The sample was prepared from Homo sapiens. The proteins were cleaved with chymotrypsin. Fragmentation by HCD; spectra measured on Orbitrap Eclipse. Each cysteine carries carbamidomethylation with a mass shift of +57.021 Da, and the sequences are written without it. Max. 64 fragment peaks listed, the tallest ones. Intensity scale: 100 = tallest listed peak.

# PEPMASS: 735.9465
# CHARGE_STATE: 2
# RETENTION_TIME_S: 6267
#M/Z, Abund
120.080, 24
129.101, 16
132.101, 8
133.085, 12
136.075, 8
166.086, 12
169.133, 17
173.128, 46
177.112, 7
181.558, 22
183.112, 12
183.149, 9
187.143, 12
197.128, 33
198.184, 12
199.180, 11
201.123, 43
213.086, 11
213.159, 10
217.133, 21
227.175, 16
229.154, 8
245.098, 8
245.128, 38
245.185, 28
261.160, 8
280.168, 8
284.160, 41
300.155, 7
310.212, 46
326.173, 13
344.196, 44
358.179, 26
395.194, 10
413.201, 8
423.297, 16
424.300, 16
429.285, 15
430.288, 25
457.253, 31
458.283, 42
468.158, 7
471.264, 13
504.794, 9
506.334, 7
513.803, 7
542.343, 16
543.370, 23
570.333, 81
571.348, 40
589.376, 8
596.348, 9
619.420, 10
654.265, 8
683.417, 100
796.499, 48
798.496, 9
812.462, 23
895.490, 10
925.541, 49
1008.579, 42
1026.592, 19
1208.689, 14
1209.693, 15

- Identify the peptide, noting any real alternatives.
  IPM(+15.99)LVIIETISLL
Assignment confidence: probable, 85%
Runners-up: PM(+15.99)LVIIETISLLI (outside chance, 10%)
The fragments do not clearly separate these candidates.

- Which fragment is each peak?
  683.417 b6, 570.333 b5, 925.541 b8, 796.499 b7, 1008.579 b9-H2O, 245.185 y2, 358.179 b3, 1026.592 b9, 227.175 y2-H2O, 1209.693 b11-H2O 13C, 1208.689 b11-H2O, 471.264 b4, 619.420 b6-CH4SO, 183.149 a2, 132.101 y1, 506.334 b5-CH4SO

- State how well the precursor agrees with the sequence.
  From the calculated m/z, 735.9462, an error of +0.4 ppm follows.